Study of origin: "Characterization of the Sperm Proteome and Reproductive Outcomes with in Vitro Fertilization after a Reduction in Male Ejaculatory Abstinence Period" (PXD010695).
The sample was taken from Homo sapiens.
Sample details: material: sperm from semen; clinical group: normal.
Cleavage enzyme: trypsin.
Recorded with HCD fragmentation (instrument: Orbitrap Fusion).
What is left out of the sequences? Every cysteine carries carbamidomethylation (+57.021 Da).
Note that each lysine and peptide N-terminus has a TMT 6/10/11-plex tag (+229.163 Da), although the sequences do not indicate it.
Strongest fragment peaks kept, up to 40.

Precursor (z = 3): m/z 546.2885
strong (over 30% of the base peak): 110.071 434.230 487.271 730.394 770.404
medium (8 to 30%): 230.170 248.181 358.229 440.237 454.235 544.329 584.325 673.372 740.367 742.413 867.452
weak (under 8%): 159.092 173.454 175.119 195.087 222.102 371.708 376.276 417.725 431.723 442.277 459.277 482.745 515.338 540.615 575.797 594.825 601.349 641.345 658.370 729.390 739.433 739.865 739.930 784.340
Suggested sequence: QEPWHGEN[Ammonia-loss]AK, 75%
Observed mass: 1635.844 Da
Peak identities:
- imm H, 110.071
- imm W, 159.092
- internal HG, 195.087
- whole tag, 230.170
- b1, 358.229
- y1, 376.276
- y6 2+, 434.230
- b5 2+, 454.235
- a2, 459.277
- b6 2+, 482.745
- b2, 487.271
- precursor-NH3 3+, 540.615
- y3, 544.329
- y8 2+, 575.797
- b3, 584.325
- y4, 673.372
- y5, 730.394
- a4, 742.413
- b4, 770.404
- y6, 867.452